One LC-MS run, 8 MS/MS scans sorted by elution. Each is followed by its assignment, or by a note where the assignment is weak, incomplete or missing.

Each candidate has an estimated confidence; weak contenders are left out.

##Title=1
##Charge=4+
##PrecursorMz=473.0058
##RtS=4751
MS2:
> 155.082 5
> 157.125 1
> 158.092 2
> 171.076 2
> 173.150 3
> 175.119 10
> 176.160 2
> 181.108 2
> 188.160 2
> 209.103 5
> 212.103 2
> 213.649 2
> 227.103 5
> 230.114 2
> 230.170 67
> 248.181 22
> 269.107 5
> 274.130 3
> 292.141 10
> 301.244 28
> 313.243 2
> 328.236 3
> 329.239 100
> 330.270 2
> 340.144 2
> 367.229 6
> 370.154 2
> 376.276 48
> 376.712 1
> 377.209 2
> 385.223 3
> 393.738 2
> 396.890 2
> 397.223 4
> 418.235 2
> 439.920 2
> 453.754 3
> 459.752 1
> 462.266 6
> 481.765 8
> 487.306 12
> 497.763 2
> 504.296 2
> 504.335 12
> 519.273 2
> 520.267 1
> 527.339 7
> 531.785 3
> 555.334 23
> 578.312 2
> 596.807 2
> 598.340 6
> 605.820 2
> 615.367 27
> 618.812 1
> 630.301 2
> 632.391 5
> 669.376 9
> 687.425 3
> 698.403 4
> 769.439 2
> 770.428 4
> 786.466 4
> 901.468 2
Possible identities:
#1 (+229.16)-VPENTMHAM(+15.99)QQK(+229.16) isolated at M+1	fair
#2 (+229.16)-VPENTM(+15.99)HAMQQK(+229.16) isolated at M+1	speculative
Observed mass: 1887.994 Da (M+1 peak)
Annotation, taking the likeliest candidate: 181.108 (HA-CO internal) | 209.103 (HA internal) | 227.103 (PE internal) | 230.170 (tag ion) | 269.107 (MH internal) | 301.244 (a1) | 329.239 (b1) | 340.144 (MHA internal) | 370.154 (TMH internal) | 376.276 (y1) | 487.306 (y2-NH3) | 504.335 (y2) | 527.339 (a3) | 555.334 (b3) | 615.367 (y3-NH3) | 632.391 (y3) | 669.376 (b4) | 770.428 (b5) | 786.466 (y5-CH4SO) | 901.468 (b6)

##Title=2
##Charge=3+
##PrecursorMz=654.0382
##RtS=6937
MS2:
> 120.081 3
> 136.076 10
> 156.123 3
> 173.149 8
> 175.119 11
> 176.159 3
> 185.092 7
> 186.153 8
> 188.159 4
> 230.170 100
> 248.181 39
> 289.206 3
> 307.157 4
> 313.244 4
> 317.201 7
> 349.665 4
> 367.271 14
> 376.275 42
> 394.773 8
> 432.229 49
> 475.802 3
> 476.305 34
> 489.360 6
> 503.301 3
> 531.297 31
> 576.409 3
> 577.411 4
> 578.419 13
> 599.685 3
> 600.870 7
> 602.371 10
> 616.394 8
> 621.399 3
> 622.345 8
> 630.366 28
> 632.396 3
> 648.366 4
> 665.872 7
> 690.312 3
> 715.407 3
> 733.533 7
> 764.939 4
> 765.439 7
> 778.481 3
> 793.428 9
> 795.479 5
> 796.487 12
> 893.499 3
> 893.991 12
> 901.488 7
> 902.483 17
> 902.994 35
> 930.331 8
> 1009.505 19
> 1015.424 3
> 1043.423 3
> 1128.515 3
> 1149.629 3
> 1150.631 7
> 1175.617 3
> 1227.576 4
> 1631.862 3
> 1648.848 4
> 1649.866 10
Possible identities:
#1 (+229.16)-SDVVYTDW(+31.99)K(+229.16)K(+229.16)	good
Share of listed intensity explained: 56%; Observed mass: 1959.093 Da
Annotation: 136.076 (imm. Y) | 230.170 (tag ion) | 289.206 (a1) | 317.201 (b1) | 367.271 (y2^2) | 376.275 (y1) | 432.229 (b2) | 476.305 (y3^2) | 503.301 (a3) | 531.297 (b3) | 602.371 (a4) | 630.366 (b4) | 648.366 (precursor-NH3^3) | 665.872 (y6^2) | 715.407 (y7^2) | 733.533 (y2) | 764.939 (y8^2) | 765.439 (a5) | 793.428 (b5) | 1009.505 (b7) | 1227.576 (b8)

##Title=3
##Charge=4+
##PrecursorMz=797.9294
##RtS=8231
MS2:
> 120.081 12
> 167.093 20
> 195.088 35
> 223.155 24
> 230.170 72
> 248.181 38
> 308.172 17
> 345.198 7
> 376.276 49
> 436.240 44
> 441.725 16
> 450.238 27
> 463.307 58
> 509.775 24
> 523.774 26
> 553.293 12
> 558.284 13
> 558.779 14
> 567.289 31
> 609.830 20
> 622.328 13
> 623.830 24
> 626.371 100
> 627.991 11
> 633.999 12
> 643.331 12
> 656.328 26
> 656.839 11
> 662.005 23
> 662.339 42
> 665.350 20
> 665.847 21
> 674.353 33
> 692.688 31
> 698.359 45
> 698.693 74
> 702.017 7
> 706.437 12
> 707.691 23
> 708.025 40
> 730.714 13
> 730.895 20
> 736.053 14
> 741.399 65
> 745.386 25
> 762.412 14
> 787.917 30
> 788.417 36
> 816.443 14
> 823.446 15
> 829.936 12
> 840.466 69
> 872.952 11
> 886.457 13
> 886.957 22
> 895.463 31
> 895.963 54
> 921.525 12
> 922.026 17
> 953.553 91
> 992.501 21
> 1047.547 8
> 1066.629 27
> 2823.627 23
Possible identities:
#1 (+229.16)-DRFNHFSLTLNTNHGHILVDYSK(+229.16) isolated at M+2	firm
Share of listed intensity explained: 72%; Observed mass: 3187.688 Da (M+2 peak)
Annotation: 120.081 (imm. F) | 167.093 (HG-CO internal) | 195.088 (HG internal) | 223.155 (y2-H2O^2) | 230.170 (tag ion) | 308.172 (GHI internal) | 345.198 (b1) | 376.276 (y1) | 441.725 (b5-NH3^2) | 450.238 (b5^2) | 463.307 (y2) | 523.774 (b6^2) | 558.284 (b7-H2O^2) | 558.779 (b7-NH3^2) | 567.289 (b7^2) | 623.830 (b8^2) | 626.371 (y3) | 662.005 (b15^3) | 662.339 (b15^3 isotope) | 665.350 (b9-H2O^2) | 665.847 (b9-NH3^2) | 674.353 (b9^2) | 707.691 (b16^3) | 708.025 (b16^3 isotope) | 730.895 (b10^2) | 741.399 (y4) | 745.386 (b17^3) | 762.412 (b4) | 787.917 (b11^2) | 788.417 (b11^2 isotope) | 823.446 (y5-NH3) | 829.936 (b12-NH3^2) | 840.466 (y5) | 886.457 (b13-H2O^2) | 886.957 (b13-NH3^2) | 895.463 (b13^2) | 895.963 (b13^2 isotope) | 953.553 (y6) | 992.501 (b15^2) | 1066.629 (y7)

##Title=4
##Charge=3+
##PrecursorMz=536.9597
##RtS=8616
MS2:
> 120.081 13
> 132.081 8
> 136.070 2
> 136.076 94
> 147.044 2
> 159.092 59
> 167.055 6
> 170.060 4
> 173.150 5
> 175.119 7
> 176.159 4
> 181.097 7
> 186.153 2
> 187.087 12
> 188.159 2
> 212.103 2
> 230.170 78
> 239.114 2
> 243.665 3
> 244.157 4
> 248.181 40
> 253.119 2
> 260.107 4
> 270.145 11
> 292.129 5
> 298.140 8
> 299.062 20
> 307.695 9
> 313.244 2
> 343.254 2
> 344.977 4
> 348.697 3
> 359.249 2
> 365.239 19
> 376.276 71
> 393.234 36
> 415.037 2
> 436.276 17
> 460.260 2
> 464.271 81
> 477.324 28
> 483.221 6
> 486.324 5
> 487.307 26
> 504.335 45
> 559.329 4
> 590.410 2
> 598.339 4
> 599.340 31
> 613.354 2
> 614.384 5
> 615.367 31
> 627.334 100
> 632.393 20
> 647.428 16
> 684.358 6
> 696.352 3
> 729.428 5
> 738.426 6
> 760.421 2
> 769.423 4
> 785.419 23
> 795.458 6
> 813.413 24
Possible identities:
#1 (+229.16)-YAYWYQQK(+229.16) isolated at M+1	firm
Share of listed intensity explained: 74%; Observed mass: 1607.857 Da (M+1 peak)
Annotation: 136.076 (imm. Y) | 159.092 (imm. W) | 230.170 (tag ion) | 244.157 (y2-NH3^2) | 292.129 (YQ internal) | 359.249 (y1-NH3) | 365.239 (a1) | 376.276 (y1) | 393.234 (b1) | 436.276 (a2) | 464.271 (b2) | 486.324 (y2-H2O) | 487.307 (y2-NH3) | 504.335 (y2) | 599.340 (a3) | 614.384 (y3-H2O) | 615.367 (y3-NH3) | 627.334 (b3) | 632.393 (y3) | 785.419 (a4) | 795.458 (y4) | 813.413 (b4)

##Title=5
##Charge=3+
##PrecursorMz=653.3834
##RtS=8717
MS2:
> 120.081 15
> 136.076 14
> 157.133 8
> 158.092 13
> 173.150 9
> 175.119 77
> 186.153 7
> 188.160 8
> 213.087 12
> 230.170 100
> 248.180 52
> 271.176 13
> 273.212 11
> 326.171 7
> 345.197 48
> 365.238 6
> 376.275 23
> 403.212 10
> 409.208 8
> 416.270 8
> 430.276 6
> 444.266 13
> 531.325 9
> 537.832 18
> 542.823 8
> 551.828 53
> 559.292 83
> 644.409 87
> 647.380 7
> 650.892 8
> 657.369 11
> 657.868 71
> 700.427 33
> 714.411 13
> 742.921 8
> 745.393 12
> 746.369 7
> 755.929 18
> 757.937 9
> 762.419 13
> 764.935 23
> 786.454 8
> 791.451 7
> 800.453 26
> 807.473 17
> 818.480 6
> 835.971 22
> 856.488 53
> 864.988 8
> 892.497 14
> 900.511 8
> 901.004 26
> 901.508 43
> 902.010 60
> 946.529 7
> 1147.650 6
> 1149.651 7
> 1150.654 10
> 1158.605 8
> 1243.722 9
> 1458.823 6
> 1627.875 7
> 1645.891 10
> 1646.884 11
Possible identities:
#1 (+229.16)-DVDVSK(+229.16)PDLTAALR	firm
Share of listed intensity explained: 64%; Observed mass: 1957.128 Da
Annotation: 158.092 (y1-NH3) | 175.119 (y1) | 213.087 (PD internal) | 230.170 (tag ion) | 271.176 (y2-NH3) | 326.171 (PDL internal) | 345.197 (b1) | 416.270 (a2) | 430.276 (y4) | 444.266 (b2) | 531.325 (y5) | 542.823 (b6-H2O^2) | 551.828 (b6^2) | 559.292 (b3) | 644.409 (y6) | 647.380 (precursor-H2O^3) | 650.892 (y10^2) | 657.868 (b8^2) | 700.427 (y11^2) | 714.411 (b9^2) | 745.393 (b5) | 755.929 (b10-H2O^2) | 757.937 (y12^2) | 764.935 (b10^2) | 791.451 (b11-H2O^2) | 800.453 (b11^2) | 807.473 (y13^2) | 835.971 (b12^2) | 856.488 (y8)

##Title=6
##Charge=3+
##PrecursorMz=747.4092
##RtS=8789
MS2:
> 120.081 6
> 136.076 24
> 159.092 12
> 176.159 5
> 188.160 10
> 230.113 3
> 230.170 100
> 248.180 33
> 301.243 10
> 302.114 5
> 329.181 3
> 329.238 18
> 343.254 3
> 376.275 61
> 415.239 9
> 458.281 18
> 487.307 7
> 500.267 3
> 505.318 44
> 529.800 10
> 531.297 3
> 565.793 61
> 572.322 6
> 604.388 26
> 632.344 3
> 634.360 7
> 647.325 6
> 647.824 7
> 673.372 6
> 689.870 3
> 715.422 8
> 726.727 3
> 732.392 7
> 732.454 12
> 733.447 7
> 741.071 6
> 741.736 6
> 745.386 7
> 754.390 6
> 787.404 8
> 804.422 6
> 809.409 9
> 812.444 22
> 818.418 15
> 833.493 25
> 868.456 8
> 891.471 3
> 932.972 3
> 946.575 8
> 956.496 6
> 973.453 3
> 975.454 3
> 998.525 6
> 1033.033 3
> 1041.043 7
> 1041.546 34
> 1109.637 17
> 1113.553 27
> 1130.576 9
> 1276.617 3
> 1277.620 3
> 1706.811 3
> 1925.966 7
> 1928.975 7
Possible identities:
#1 (+229.16)-VENTRWDYLTQVEK(+229.16) isolated at M+1	firm
Share of listed intensity explained: 73%; Observed mass: 2239.206 Da (M+1 peak)
Annotation: 136.076 (imm. Y) | 159.092 (imm. W) | 230.113 (TQ internal) | 230.170 (tag ion) | 301.243 (a1) | 302.114 (WD internal) | 329.181 (TQV internal) | 329.238 (b1) | 376.275 (y1) | 415.239 (b5^2) | 458.281 (b2) | 487.307 (y2-H2O) | 505.318 (y2) | 565.793 (b7^2) | 572.322 (b3) | 604.388 (y3) | 647.325 (b8^2) | 647.824 (b8^2 isotope) | 673.372 (b4) | 715.422 (y4-NH3) | 741.071 (precursor-H2O^3) | 745.386 (b10-H2O^2) | 754.390 (b10^2) | 809.409 (b11-H2O^2) | 812.444 (b5-NH3) | 818.418 (b11^2) | 833.493 (y5) | 891.471 (y12^2) | 946.575 (y6) | 998.525 (b6-NH3) | 1109.637 (y7) | 1113.553 (b7-NH3) | 1130.576 (b7) | 1276.617 (b8-NH3) | 1277.620 (b8-NH3 isotope)

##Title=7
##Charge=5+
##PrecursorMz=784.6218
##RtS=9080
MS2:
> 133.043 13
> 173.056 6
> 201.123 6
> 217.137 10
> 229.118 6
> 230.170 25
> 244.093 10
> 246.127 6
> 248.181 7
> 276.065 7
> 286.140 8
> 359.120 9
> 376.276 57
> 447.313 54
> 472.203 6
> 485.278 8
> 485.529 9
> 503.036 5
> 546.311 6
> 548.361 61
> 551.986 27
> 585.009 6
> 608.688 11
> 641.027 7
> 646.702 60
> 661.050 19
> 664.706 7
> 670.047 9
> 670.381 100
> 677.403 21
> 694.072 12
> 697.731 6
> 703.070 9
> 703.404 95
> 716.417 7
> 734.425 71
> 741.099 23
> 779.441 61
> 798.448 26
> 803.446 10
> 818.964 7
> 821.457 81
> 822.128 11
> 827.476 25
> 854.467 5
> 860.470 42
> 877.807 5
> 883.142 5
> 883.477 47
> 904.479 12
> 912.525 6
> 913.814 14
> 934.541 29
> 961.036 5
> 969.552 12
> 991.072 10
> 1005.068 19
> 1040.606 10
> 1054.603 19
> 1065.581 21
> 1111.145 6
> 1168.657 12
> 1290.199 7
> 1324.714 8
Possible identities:
#1 (+229.16)-K(+229.16)PRPTRAEGSDVANAVLDGADC(+57.02)IMLSGETAK(+229.16) isolated at M+2	firm
Share of listed intensity explained: 83%; Observed mass: 3918.073 Da (M+2 peak)
Annotation: 133.043 (imm. C(cam)) | 173.056 (DG internal) | 201.123 (LS internal) | 229.118 (LD internal) | 230.170 (tag ion) | 244.093 (DGA internal) | 276.065 (DC(+57.02) internal) | 286.140 (DVA internal) | 359.120 (DGAD internal) | 376.276 (y1) | 447.313 (y2) | 548.361 (y3) | 551.986 (b11^3) | 585.009 (b12^3) | 608.688 (b13^3) | 646.702 (b14^3) | 670.381 (b15^3) | 677.403 (y4) | 703.404 (b16^3) | 716.417 (y5-H2O) | 734.425 (y5) | 741.099 (b17^3) | 779.441 (b18^3) | 798.448 (b19^3) | 803.446 (y6-H2O) | 818.964 (b11-NH3^2) | 821.457 (y6) | 822.128 (b20^3) | 827.476 (b11^2) | 860.470 (b21^3) | 912.525 (b13^2) | 913.814 (b22^3) | 934.541 (y7) | 961.036 (b14-NH3^2) | 969.552 (b14^2) | 1005.068 (b15^2) | 1054.603 (b16^2) | 1065.581 (y8) | 1111.145 (b17^2) | 1168.657 (b18^2) | 1290.199 (b21^2)

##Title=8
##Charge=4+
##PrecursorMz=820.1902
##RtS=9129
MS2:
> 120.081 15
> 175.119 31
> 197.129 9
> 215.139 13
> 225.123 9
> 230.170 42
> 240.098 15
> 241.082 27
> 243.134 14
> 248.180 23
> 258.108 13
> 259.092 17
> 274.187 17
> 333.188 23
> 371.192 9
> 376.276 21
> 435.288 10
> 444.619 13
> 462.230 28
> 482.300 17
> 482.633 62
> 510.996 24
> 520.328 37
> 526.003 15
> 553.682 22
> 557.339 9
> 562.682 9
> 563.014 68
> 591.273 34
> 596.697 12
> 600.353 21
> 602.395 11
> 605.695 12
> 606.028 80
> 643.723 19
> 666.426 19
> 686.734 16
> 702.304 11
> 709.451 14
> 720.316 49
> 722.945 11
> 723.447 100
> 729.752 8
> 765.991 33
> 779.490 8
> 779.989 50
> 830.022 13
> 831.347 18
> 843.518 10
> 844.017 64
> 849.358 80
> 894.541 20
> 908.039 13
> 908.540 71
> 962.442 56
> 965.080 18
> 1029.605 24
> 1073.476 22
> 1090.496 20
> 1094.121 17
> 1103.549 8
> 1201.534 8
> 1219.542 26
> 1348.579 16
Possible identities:
#1 (+229.16)-K(+229.16)K(+229.16)MQQNIQELEEQLEEEESAR isolated at M+1	firm
Share of listed intensity explained: 77%; Observed mass: 3276.732 Da (M+1 peak)
Annotation: 175.119 (y1) | 215.139 (EL-CO internal) | 225.123 (EL-H2O internal) | 230.170 (tag ion) | 240.098 (QE-H2O internal) | 241.082 (EE-H2O internal) | 243.134 (EL internal) | 258.108 (QE internal) | 259.092 (EE internal) | 333.188 (y3) | 371.192 (IQE internal) | 444.619 (b5^3) | 462.230 (y4) | 482.633 (b6^3) | 520.328 (b7^3) | 563.014 (b8^3) | 591.273 (y5) | 602.395 (b4^2) | 606.028 (b9^3) | 643.723 (b10^3) | 666.426 (b5^2) | 686.734 (b11^3) | 702.304 (y6-H2O) | 720.316 (y6) | 723.447 (b6^2) | 729.752 (b12^3) | 779.989 (b7^2) | 831.347 (y7-H2O) | 844.017 (b8^2) | 849.358 (y7) | 908.540 (b9^2) | 962.442 (y8) | 965.080 (b10^2) | 1029.605 (b11^2) | 1073.476 (y9-NH3) | 1090.496 (y9) | 1094.121 (b12^2) | 1201.534 (y10-H2O) | 1219.542 (y10) | 1348.579 (y11)

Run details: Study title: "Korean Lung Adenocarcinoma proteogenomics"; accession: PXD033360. The analysed material came from Homo sapiens. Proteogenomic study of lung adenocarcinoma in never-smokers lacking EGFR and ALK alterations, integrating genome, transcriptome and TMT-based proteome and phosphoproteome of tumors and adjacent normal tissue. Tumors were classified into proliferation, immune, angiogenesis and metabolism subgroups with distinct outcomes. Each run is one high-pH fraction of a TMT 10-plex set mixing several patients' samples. The sample: material: lung tissue; clinical group: never-smoker lung adenocarcinoma without EGFR or ALK alteration; extract: tryptic peptides, high-pH reversed-phase fraction, global proteome; fraction: 21. Digestion: trypsin. MS2 spectra: HCD, acquired on Q Exactive.